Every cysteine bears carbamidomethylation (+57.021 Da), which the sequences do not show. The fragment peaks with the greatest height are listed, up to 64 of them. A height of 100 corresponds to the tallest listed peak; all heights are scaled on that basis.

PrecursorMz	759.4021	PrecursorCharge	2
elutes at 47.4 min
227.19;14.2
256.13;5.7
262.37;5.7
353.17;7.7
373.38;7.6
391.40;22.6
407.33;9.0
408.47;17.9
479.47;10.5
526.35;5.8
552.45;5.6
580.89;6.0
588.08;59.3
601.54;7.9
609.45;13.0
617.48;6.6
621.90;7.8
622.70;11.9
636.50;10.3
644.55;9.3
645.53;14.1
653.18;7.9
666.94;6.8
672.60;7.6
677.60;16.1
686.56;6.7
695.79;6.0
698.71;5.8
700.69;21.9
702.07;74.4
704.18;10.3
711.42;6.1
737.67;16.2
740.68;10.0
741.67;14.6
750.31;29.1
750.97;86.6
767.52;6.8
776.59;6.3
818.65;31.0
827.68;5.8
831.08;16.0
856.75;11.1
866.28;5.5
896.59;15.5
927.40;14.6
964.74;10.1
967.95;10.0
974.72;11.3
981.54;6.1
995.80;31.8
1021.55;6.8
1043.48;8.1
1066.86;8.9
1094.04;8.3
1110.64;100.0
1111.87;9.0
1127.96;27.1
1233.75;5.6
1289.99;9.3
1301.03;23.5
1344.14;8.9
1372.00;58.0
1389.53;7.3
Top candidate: DLDTVRPVVDW(kyn)AK
Estimated probability: 90%
Other candidates: none
Mods: oxidation to kynurenine on W11
Neutral mass: 1516.790 Da
Identified fragments: y3-NH3 391.40, y3 408.47, b5-H2O 526.35, y10²⁺ 588.08, y5 622.70, y11²⁺ 645.53, a6 672.60, b12²⁺ 686.56, b6 700.69, y12²⁺ 702.07, y7 818.65, b8 896.59, y8 974.72, b9 995.80, b10 1110.64, y11 1289.99, b11 1301.03, b12 1372.00

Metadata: The biological source of the sample is Arabidopsis thaliana. The sample: material: plasma membrane fraction, GFP-trap co-immunoprecipitate. Digested with trypsin. Mass spectrometer LTQ Orbitrap Elite, fragmentation CID. The fragment scans are low resolution (about ±0.5 m/z).